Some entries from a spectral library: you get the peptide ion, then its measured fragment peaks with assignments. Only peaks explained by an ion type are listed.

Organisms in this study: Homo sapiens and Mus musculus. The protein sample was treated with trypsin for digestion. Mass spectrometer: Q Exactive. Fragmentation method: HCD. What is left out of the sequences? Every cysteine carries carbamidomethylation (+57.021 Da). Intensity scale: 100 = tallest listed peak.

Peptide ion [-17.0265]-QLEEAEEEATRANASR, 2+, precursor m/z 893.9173
(884.910;100) = precursor-H2O++
(552.776;85) = y10++
(652.813;85) = y12++
(175.119;75) = y1
(423.730;74) = y8++
(717.339;62) = y13++
(488.256;62) = y9++
(483.211;58) = b4
(829.422;48) = y8-NH3
(354.167;45) = b3
(1612.717;44) = b15
(554.247;38) = b5
(958.470;37) = y9-NH3
(518.271;37) = y5
(259.094;35) = EE internal
(758.400;35) = y7-NH3
(1087.517;34) = y10-NH3
(1216.573;30) = y11-NH3
(330.129;28) = EEA internal
(683.286;23) = b6
(1287.591;21) = y12-NH3
(1454.641;18) = b13
Conf.: high